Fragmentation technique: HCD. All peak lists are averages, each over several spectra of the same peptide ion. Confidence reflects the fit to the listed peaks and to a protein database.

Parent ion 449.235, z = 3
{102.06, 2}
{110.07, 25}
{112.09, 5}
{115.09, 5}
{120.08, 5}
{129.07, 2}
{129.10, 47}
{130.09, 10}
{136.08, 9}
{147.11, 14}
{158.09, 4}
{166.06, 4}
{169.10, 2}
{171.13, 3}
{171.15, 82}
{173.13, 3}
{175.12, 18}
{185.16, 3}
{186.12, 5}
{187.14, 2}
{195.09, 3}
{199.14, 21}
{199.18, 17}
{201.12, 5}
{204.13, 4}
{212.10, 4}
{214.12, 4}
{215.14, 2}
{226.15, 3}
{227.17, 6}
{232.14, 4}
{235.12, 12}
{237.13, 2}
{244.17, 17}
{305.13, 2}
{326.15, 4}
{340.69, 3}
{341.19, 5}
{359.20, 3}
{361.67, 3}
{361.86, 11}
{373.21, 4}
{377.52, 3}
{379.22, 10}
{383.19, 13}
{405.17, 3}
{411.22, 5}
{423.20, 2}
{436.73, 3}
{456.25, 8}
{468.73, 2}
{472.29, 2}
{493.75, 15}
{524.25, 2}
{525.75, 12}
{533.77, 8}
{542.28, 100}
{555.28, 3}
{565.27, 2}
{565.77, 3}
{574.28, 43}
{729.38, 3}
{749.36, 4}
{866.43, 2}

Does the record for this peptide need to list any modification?
Yes, the peptide carries oxidation on M10.

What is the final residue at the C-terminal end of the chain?
Arginine, symbol R.

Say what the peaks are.
y1 +R	175.12
y3 +TM(ox)	423.20
y3++	212.10
y6++ +REI	411.22
y7++ +D	468.73
y8++ +N	525.75
y9++ +P	574.28
y9+++	383.19
b2 +VV	199.14
y1-NH3	158.09
y2-NH3	305.13
y3-CH4SO	359.20
y4-CH4SO	472.29
y6-CH4SO++	379.22
y7-CH4SO++	436.73
y8-CH4SO++	493.75
y9-CH4SO++	542.28
y9-H2O++	565.27
y9-NH3++	565.77
a2	171.15
imm E	102.06
imm R-NH3	112.09

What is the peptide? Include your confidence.
* VVPNDREITM(ox)R (high, 99%)